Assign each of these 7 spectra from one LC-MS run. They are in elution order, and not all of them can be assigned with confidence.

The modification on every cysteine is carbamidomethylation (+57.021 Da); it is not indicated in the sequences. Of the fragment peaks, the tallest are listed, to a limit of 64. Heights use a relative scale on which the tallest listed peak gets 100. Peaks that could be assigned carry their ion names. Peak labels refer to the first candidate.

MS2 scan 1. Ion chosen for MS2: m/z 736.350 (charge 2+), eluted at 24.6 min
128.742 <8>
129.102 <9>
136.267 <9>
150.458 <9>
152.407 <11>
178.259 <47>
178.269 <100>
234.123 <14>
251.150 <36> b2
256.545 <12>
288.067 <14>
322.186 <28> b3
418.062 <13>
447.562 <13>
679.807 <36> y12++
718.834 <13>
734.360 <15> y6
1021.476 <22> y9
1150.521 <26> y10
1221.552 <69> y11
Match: LHAEGTECLQASR (confidence 0.90)

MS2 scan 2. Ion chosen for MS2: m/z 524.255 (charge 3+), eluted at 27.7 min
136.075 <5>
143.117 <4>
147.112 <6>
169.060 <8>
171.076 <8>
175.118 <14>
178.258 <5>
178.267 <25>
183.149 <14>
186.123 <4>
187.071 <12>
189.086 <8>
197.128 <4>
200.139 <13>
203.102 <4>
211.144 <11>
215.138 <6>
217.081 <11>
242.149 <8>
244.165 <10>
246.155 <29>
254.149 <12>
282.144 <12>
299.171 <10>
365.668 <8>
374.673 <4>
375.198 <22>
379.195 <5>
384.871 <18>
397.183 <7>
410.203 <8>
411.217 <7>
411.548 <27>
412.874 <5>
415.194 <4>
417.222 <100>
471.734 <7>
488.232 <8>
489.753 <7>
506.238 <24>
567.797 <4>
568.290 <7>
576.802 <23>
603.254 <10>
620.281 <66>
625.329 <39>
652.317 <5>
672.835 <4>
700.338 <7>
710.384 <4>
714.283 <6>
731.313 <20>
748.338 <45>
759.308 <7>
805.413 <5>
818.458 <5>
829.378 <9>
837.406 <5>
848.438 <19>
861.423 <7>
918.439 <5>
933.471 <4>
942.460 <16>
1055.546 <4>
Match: unknown
Several fragments fit a peptide of similar m/z: EGLQNMEAR (2+), giving y1 175.118, b2 187.071, y2 246.155, y3 375.198, y4 506.238, y5 620.281, y6 748.338, y7 861.423

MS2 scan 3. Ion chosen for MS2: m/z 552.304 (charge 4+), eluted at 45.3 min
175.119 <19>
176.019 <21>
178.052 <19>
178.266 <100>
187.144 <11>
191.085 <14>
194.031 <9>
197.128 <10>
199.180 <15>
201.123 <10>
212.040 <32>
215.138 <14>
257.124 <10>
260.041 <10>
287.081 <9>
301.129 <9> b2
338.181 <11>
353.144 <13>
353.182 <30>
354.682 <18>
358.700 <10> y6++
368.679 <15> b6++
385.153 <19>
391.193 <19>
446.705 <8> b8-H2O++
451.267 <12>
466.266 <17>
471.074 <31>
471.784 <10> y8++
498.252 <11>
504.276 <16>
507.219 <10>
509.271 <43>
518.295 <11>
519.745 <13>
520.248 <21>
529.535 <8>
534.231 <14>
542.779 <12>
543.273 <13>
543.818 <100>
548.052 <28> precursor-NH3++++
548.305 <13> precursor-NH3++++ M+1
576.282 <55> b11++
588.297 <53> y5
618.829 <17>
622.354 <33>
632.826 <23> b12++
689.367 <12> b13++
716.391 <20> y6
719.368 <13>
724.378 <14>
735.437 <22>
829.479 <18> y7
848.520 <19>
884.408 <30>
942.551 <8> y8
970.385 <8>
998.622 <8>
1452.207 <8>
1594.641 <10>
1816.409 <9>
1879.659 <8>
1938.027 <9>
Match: HYLQGHSSIAGLLLKPTNEK (confidence 0.90)

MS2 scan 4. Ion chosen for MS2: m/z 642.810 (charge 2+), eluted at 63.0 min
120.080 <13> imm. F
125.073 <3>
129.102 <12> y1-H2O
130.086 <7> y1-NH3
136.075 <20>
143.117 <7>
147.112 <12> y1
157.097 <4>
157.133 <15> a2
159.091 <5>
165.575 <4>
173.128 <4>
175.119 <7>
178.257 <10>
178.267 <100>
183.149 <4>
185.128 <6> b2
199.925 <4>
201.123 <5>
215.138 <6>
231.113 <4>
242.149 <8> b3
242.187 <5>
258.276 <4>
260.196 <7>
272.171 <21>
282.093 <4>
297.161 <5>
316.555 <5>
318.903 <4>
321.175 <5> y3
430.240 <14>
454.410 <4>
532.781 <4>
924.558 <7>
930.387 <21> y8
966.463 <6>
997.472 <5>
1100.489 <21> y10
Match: ALGITDMFDSSK (confidence 0.90)

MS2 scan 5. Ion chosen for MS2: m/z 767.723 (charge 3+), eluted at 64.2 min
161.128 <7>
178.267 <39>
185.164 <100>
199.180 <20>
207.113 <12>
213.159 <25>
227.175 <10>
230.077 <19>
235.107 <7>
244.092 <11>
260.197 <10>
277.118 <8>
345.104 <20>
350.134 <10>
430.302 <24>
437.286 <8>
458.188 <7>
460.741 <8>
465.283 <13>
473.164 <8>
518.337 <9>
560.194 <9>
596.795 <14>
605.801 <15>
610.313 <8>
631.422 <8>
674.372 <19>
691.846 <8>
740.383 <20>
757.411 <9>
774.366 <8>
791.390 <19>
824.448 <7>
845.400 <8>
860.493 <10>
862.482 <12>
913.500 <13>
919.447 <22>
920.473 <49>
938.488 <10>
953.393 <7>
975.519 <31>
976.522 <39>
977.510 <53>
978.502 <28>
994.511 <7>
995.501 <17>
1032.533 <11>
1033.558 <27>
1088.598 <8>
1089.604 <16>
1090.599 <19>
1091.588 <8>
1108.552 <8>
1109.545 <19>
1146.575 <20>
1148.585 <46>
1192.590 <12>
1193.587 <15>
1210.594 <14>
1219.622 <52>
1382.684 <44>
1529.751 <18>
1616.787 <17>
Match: unknown

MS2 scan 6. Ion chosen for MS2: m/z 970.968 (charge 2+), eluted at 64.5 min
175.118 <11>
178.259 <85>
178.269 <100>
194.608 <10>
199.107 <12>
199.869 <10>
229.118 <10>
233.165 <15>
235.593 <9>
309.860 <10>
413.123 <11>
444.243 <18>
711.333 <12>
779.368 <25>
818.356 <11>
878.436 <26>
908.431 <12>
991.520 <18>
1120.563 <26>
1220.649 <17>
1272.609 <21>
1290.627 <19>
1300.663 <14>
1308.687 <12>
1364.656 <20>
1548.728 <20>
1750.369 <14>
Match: unassigned

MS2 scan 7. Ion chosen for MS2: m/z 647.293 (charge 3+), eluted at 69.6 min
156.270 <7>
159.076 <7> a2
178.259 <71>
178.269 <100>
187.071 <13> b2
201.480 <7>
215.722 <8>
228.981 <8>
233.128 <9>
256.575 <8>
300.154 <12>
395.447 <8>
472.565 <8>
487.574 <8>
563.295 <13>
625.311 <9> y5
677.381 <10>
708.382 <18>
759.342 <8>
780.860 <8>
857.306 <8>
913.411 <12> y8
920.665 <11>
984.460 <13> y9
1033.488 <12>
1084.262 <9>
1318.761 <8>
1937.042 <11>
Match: DAGIYYCLASNSYGMVR (confidence 0.90)

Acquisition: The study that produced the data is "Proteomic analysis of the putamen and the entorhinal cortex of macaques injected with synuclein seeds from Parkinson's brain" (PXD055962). The sample: organism: Papio (baboon). The enzyme used for digestion was trypsin. Fragmentation by HCD; spectra measured on Orbitrap Fusion Lumos.